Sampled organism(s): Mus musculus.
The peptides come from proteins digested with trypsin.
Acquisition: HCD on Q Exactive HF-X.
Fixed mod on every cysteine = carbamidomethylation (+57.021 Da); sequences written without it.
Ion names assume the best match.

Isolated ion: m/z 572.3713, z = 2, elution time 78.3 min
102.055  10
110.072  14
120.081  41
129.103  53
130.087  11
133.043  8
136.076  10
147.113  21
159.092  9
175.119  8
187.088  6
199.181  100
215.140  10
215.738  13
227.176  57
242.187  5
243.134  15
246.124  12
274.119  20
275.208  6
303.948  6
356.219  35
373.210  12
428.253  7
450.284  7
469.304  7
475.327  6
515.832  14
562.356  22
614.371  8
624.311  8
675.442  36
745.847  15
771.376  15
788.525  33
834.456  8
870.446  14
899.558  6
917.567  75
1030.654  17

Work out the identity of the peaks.
147.113 = y_1 +K | 275.208 = y_2 +K | 475.327 = y_4 +SL | 562.356 = y_5 +S | 675.442 = y_6 +I | 788.525 = y_7 +I | 917.567 = y_8 +E | 1030.654 = y_9 +L | 515.832 = y_9++ | 227.176 = b_2 +IL | 356.219 = b_3 +E | 469.304 = b_4 +I | 129.103 = y_1-H2O | 130.087 = y_1-NH3 | 899.558 = y_8-H2O | 450.284 = y_8-H2O++ | 199.181 = a_2 | 215.140 = internal LE-CO | 242.187 = internal LK | 243.134 = internal LE | 102.055 = imm(E)

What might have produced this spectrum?
ILEIISSLKK (very strong, 99%)